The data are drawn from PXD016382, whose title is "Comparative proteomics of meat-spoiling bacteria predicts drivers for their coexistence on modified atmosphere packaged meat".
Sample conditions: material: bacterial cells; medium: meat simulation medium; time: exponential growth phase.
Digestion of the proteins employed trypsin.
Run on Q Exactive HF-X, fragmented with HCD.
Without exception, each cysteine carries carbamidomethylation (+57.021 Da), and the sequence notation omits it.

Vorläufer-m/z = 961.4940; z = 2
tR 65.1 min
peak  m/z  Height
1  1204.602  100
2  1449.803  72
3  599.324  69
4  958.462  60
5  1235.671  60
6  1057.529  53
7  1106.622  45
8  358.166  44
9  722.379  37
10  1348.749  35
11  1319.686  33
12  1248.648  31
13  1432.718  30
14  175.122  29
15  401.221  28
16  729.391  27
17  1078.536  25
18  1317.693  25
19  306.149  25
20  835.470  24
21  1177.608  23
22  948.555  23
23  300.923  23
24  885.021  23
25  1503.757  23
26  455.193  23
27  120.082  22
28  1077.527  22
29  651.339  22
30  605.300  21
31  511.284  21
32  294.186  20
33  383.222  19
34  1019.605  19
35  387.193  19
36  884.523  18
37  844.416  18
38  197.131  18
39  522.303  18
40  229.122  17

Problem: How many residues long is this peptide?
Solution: Residue count: 18.

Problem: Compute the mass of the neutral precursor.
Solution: Mass (neutral) 1920.973 Da, computed as (m/z − 1.00728) × 2.

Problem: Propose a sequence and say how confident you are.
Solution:
#1 FASLADIFVNDAFGAAHR, 99%

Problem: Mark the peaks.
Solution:
  120.08 immonium F
  175.12 y1+
  229.12 DI internal
  306.15 b3+
  383.22 y3+
  387.19 SLAD internal
  401.22 b4-H2O+
  511.28 y5+
  605.30 b6+
  729.39 y7+
  844.42 y8+
  958.46 y9+
  1057.53 y10+
  1204.60 y11+
  1317.69 y12+
  1432.72 y13+
  1503.76 y14+

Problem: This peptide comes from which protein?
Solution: Phosphoglycerate kinase (pgk, A0A1D2KJJ8, Brochothrix thermosphacta), residues 134 to 151.